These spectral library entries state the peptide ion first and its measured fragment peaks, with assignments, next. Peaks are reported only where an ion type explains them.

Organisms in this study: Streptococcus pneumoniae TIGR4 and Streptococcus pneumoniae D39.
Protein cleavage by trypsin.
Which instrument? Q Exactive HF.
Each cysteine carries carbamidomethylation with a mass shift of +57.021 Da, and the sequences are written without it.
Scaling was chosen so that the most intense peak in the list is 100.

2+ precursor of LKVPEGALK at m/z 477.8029
70.066|11 = immonium P;
72.081|6 = immonium V;
84.081|13 = immonium K-NH3;
86.097|57 = immonium L/I;
129.102|100 = y1-H2O;
147.111|6 = y1;
341.252|16 = b3;
388.251|11 = y4;
468.239|6 = internal-PEGAL;
614.355|32 = y6;
713.420|14 = y7
Estimated probability: 0.99